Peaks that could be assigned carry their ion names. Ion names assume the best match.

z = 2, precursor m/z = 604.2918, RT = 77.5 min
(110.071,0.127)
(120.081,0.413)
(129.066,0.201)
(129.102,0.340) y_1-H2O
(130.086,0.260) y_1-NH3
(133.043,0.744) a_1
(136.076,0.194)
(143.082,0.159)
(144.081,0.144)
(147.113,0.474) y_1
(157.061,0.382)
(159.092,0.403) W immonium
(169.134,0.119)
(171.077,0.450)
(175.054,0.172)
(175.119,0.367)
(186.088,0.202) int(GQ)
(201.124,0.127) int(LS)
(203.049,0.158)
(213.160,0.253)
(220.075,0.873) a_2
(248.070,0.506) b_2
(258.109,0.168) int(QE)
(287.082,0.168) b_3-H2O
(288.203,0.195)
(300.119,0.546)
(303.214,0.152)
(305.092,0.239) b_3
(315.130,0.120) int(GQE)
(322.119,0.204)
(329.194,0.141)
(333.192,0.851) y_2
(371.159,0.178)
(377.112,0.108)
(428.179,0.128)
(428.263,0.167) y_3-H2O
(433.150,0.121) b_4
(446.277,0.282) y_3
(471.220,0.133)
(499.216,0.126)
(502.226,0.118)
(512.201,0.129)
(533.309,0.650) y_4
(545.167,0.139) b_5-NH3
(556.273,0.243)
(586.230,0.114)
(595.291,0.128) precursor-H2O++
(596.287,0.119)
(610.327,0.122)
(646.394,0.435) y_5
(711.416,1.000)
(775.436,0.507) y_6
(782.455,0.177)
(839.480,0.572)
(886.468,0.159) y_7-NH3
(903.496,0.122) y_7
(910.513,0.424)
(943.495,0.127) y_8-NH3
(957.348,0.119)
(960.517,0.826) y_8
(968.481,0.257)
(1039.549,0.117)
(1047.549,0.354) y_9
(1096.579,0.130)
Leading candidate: C[+57.0215]SGQELSLWK (0.99)
Explained intensity: 52%; Organism: Homo sapiens; Measured neutral mass: 1206.569 Da

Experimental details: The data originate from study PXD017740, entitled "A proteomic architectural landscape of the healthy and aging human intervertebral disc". The sample analysed here came from Homo sapiens. Recorded for this sample: material: intervertebral disc; extract: 4M guanidine hydrochloride extract, tryptic peptides; fraction: high pH reversed-phase fraction 2. Cleaved with trypsin. Acquired on Orbitrap Fusion Lumos with HCD.